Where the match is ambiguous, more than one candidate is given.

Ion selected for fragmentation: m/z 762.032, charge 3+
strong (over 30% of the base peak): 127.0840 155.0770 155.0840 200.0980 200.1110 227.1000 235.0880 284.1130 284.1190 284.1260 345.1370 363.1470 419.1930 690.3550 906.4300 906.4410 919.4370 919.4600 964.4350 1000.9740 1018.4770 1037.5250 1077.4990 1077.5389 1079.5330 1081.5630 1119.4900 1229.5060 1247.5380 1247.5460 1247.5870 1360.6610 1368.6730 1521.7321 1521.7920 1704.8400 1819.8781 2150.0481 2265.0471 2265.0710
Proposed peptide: GPEYWDRNTQIYKAQAQTD (confidence 99%)
Matched intensity: 47% | Backbone bonds with an ion: 9 of 18 | Order not fixed by the main ion series: G1-P2, W5-N8, Y12-A16, T18-D19
Ion assignments: 127.0840 = a2 | 155.0840 = b2 | 227.1000 = int(PE) | 235.0880 = y2 | 284.1260 = b3 | 345.1370 = y3-H2O | 363.1470 = y3 | 906.4300 = y8-H2O | 919.4370 = y15 2+ | 1000.9740 = y16 2+ | 1018.4770 = b8 | 1037.5250 = y9 | 1119.4900 = b9 | 1229.5060 = b10-H2O | 1247.5460 = b10 | 1360.6610 = b11 | 1704.8400 = b14-H2O | 1819.8781 = y15-H2O

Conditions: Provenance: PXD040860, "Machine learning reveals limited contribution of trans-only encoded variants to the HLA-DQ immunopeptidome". Source organism: Homo sapiens. Sample conditions: run type: fraction series; strain: IHW09013; material: HLA-homozygous B lymphoblastoid cells; medium: RPMI with 15% fetal bovine serum and sodium pyruvate; extract: HLA-DQ-bound peptides (SPVL3 antibody affinity eluate); fraction: RP-HPLC fraction 19. These peptides were analyzed without prior protease digestion. Instrument | TripleTOF 5600.